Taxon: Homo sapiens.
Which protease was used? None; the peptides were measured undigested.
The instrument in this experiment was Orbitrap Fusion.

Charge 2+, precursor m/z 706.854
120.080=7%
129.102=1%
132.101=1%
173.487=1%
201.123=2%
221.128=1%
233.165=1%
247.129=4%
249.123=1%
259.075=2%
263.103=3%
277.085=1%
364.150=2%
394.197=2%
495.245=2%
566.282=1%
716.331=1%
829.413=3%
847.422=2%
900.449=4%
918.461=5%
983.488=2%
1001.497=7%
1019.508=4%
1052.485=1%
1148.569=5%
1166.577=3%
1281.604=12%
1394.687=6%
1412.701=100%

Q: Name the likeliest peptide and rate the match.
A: EM[Oxidation]IKSELATFDL (0.99)

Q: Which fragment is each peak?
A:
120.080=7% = imm. F
129.102=1% = ?
132.101=1% = y1
173.487=1% = ?
201.123=2% = ?
221.128=1% = ?
233.165=1% = ?
247.129=4% = y2
249.123=1% = ?
259.075=2% = b2-H2O
263.103=3% = ?
277.085=1% = b2
364.150=2% = TFD internal
394.197=2% = y3
495.245=2% = y4
566.282=1% = y5
716.331=1% = b6-H2O
829.413=3% = b7-H2O
847.422=2% = b7
900.449=4% = b8-H2O
918.461=5% = b8
983.488=2% = ?
1001.497=7% = b9-H2O
1019.508=4% = b9
1052.485=1% = ?
1148.569=5% = b10-H2O
1166.577=3% = b10
1281.604=12% = b11
1394.687=6% = ?
1412.701=100% = precursor

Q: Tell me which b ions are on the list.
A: b2, b7, b8, b9, b10 and b11.

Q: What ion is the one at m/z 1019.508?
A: m/z 1019.508 is due to b9, that is, the first 9 residues (EMIKSELAT), charge 1+.

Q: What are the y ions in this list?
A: y1, y2, y3, y4 and y5.

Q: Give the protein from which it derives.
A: Synergin gamma (SYNRG, Q9UMZ2), residues 1053 to 1064.